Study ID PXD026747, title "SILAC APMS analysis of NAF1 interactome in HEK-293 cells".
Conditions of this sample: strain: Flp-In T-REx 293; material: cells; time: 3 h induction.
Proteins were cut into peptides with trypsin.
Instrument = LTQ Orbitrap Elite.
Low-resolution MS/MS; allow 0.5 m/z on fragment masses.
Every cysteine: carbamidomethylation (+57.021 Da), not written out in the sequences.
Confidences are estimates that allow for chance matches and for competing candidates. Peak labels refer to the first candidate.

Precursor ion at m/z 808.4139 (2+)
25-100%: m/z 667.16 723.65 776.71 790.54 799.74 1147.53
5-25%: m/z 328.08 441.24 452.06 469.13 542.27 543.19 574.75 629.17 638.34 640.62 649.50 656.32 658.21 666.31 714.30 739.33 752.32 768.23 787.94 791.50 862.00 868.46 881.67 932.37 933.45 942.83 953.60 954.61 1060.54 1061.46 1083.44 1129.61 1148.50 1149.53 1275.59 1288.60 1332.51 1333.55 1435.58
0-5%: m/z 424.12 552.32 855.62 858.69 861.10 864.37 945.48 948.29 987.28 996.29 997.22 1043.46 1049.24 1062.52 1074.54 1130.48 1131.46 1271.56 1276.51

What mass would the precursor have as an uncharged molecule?
That works out to 1614.813 Da: (m/z − 1.00728) × 2.

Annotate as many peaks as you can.
328.08 = y2 +FR(+6.02), 441.24 = y3 +L, 542.27 = y4 +T, 656.32 = y5 +N, 932.37 = y7 +EM(+15.99), 1060.54 = y8 +Q, 1147.53 = y9 +S, 574.75 = y9++, 1275.59 = y10 +Q, 1332.51 = y11 +G, 723.65 = y12++ +I, 752.32 = y13++ +G, 469.13 = b5, 1074.54 = b10, 1288.60 = b12 +TL, 1435.58 = b13 +F, 424.12 = y3-NH3, 1043.46 = y8-NH3, 1129.61 = y9-H2O, 714.30 = y12-H2O++, 452.06 = b5-NH3, 666.31 = b7-H2O, 1271.56 = b12-NH3, 667.16 = y11++ or b7-NH3, 799.74 = precursor-H2O++, 543.19 = y4 isotope, 933.45 = y7 isotope, 1061.46 = y8 isotope, 1148.50 = y9 isotope, 1276.51 = y10 isotope, 1333.55 = y11 isotope

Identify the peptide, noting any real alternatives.
LGIGQSQEM(+15.99)NTLFR(+6.02) (confidence 99%)

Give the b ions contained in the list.
b5, b10, b12 and b13.

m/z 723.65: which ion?
The peak at m/z 723.65 is the ion y12++, which here means the last 12 residues (IGQSQEMNTLFR), charge 2+.

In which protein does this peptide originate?
La-related protein 1B (LARP1B, Q659C4), residues 726 to 739; the same sequence is also encoded elsewhere (other genes: 1).